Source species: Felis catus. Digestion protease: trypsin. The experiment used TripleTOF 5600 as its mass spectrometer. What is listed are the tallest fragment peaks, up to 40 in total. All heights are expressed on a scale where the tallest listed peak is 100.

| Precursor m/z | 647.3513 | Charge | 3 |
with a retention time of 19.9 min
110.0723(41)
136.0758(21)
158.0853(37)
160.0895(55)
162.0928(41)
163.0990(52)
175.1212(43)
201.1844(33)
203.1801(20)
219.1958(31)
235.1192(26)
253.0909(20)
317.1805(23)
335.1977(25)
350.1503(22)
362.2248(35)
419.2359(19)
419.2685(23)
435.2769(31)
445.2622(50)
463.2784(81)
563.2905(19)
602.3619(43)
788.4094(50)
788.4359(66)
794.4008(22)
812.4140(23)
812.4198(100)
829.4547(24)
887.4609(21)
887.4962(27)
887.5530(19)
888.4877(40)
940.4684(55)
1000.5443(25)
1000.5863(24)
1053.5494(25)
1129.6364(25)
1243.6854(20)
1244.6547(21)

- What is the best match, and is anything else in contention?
  [+304.2054]-GTPHDQLVGEQTVVR (confidence 99%)

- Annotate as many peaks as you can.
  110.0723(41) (imm. H)
136.0758(21) (?)
158.0853(37) (?)
160.0895(55) (?)
162.0928(41) (?)
163.0990(52) (?)
175.1212(43) (y1)
201.1844(33) (?)
203.1801(20) (?)
219.1958(31) (?)
235.1192(26) (?)
253.0909(20) (?)
317.1805(23) (?)
335.1977(25) (?)
350.1503(22) (?)
362.2248(35) (?)
419.2359(19) (?)
419.2685(23) (?)
435.2769(31) (?)
445.2622(50) (?)
463.2784(81) (b2)
563.2905(19) (?)
602.3619(43) (y5)
788.4094(50) (?)
788.4359(66) (y7)
794.4008(22) (b5-H2O)
812.4140(23) (?)
812.4198(100) (b5)
829.4547(24) (?)
887.4609(21) (?)
887.4962(27) (y8)
887.5530(19) (?)
888.4877(40) (?)
940.4684(55) (b6)
1000.5443(25) (?)
1000.5863(24) (y9)
1053.5494(25) (b7)
1129.6364(25) (?)
1243.6854(20) (y11)
1244.6547(21) (?)

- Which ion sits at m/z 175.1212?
  m/z 175.1212 is due to y1, that is, the last residue (R), charge 1+.

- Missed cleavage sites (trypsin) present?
  No missed sites.

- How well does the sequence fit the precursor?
  Theoretical m/z = 647.3549, thus error = -5.6 ppm.

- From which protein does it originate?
  SET binding factor 2 (SBF2, A0ABI7Y8Y3), residues 929 to 943.